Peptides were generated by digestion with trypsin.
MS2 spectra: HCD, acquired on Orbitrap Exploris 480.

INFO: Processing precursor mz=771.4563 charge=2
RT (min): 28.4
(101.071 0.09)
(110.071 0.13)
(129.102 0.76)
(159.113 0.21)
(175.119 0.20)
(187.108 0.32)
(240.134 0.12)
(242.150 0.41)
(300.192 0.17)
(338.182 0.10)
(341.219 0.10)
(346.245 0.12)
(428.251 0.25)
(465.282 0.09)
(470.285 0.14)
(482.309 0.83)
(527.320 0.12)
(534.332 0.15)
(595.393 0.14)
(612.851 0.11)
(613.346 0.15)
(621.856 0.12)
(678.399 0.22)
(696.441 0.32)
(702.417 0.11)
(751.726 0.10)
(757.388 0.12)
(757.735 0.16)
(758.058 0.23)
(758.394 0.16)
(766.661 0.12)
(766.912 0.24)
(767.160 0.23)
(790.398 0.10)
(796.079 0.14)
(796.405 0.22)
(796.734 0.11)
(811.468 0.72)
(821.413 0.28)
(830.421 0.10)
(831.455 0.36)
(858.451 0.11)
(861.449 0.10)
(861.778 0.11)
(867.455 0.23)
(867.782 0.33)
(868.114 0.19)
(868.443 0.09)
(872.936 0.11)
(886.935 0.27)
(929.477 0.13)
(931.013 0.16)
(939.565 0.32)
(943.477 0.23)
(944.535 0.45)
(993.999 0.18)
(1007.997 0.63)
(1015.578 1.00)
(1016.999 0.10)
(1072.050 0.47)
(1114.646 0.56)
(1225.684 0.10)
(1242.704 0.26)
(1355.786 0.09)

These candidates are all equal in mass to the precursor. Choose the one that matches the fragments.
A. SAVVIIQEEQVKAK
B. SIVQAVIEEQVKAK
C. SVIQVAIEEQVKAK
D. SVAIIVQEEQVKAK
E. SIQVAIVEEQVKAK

(C)

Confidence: fairly confident
Peak labels:
y9 1015.578
y1-18 129.102
y10 1114.646
y8 944.535
y7 831.455
b2 187.108
y11 1242.704
b4 428.251
y12^2 678.399
a2 159.113
b3 300.192
y11-17^2 613.346
y11^2 621.856
b5 527.320
y3 346.245
y6 702.417
y11-18^2 612.851
y11-17 1225.684
internal-VIQ 341.219
immonium Q 101.071
y12 1355.786